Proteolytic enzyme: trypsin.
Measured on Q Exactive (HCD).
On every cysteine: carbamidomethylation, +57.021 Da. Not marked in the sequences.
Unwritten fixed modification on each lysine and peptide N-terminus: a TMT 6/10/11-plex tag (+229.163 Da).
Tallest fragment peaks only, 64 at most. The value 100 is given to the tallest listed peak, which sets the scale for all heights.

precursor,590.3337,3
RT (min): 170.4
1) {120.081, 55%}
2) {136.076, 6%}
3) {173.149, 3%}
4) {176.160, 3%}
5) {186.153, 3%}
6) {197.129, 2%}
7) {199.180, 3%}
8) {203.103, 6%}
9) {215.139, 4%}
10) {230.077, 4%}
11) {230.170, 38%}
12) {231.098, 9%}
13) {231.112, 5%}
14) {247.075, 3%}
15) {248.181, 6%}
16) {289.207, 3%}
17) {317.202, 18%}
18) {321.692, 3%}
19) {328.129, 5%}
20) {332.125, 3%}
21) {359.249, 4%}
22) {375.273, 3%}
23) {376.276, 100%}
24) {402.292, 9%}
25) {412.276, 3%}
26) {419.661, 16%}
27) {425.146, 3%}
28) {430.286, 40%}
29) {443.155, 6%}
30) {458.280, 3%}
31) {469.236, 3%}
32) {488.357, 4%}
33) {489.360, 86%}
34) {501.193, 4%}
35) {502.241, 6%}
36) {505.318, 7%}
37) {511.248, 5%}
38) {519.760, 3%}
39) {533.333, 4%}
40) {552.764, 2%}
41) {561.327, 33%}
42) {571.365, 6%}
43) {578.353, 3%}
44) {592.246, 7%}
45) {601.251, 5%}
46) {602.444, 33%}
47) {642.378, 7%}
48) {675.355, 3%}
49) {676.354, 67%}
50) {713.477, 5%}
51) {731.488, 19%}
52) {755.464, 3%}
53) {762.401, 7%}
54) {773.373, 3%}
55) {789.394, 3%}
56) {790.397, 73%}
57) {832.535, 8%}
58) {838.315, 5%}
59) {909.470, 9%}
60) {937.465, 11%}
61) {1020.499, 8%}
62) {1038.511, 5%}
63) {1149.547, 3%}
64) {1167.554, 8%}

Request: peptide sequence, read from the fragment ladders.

At charge 3+, a precursor m/z of 590.3337 gives a neutral mass of 1767.979 Da.

y series, read from the C-terminus, beginning at water plus a proton (19.018):
y1 376.276: +357.258 = K(+229.16)
y2 489.360: +113.084 = L/I
y3 602.444: +113.084 = L/I
y4 731.488: +129.044 = E
y5 832.535: +101.047 = T
Going from the last y ion to the whole peptide (MH+): 936.45 = a gap, left open

b series, reading in from the N-terminus, initial value a proton (1.007):
b1 317.202: +316.195 = S with the terminal +229.16
b2 430.286: +113.084 = L/I
b3 561.327: +131.041 = M
b4 676.354: +115.027 = D
b5 790.397: +114.043 = N
b6 937.465: +147.068 = F
b7 1038.511: +101.046 = T
b8 1167.554: +129.043 = E
Difference between MH+ less water and the last b ion: 583.42 = a gap, left open

The matched peptide is SIMDNFTEIIK, calculated mass 1767.985 Da. Caveat: nothing in these steps tells L from I.

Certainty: confident
Peak labels:
120.08: immonium F
203.10: int(TE-CO)
230.08: int(DN)
230.17: intact tag
231.10: int(TE)
247.08: int(MD)
289.21: a1+
317.20: b1+
359.25: y1-NH3+
376.28: y1+
402.29: a2+
412.28: b2-H2O+
430.29: b2+
489.36: y2+
533.33: a3+
561.33: b3+
602.44: y3+
676.35: b4+
713.48: y4-H2O+
731.49: y4+
762.40: a5+
773.37: b5-NH3+
790.40: b5+
832.54: y5+
909.47: a6+
937.47: b6+
1020.50: b7-H2O+
1038.51: b7+
1149.55: b8-H2O+
1167.55: b8+